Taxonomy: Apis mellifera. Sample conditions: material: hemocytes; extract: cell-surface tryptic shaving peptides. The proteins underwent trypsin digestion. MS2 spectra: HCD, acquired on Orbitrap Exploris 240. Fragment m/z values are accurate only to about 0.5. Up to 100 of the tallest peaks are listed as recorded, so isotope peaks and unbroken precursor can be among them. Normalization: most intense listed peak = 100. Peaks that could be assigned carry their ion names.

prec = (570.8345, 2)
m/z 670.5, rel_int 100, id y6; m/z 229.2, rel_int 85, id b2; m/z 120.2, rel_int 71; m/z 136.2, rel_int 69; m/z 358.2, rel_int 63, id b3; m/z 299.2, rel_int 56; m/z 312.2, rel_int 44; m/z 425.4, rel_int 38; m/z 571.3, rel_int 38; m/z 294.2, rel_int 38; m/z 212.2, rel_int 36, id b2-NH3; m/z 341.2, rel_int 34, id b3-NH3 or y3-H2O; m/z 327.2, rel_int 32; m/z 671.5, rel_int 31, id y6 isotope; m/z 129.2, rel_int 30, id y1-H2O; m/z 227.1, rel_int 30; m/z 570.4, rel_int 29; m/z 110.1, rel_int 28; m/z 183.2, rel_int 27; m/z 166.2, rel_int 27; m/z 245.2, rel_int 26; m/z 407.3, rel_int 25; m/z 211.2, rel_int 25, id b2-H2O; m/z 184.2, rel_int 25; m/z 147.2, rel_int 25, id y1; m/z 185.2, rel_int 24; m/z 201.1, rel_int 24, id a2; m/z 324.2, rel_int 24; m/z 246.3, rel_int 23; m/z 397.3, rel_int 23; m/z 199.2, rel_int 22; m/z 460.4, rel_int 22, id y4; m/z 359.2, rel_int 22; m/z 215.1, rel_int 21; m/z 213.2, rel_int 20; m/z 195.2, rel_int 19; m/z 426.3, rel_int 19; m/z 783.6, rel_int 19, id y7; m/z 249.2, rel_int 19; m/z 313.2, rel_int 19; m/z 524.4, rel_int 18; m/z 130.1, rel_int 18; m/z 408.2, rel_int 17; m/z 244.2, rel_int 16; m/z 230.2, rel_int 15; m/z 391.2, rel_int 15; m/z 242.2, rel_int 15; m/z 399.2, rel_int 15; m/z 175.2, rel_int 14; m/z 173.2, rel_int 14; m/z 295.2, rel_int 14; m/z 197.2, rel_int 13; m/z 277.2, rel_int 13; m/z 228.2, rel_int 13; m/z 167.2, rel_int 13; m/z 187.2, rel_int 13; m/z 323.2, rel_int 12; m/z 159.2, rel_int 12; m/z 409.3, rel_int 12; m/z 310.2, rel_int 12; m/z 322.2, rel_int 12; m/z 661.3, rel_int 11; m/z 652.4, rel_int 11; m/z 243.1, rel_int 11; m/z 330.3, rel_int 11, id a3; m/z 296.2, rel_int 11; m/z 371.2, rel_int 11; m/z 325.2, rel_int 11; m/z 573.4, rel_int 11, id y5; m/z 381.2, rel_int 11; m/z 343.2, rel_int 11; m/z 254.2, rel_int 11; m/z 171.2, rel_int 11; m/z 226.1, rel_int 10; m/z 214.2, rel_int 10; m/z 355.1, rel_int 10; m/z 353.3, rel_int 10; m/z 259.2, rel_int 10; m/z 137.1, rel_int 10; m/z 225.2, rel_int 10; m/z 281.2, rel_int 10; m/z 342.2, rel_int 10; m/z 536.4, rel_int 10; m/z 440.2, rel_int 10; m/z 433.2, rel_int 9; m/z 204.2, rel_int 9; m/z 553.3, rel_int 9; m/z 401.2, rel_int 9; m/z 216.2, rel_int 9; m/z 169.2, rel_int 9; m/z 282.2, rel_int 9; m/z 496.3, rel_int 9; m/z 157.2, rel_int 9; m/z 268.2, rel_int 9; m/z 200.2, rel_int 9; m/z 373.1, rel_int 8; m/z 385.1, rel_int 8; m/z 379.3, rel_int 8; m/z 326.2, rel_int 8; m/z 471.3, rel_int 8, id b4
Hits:
* NNEIPLTIVK [99%]
Modified residues: none | Formula: C51H89N13O16 | Calculated monoisotopic mass: 1139.6550 Da | Precursor mass error: -0.5 ppm | Backbone bonds with an ion: 6 of 9 | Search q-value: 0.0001 | Source protein: Probable arginine--tRNA ligase, cytoplasmic (LOC550903, A0A7M7R9W5) | Location: 384-393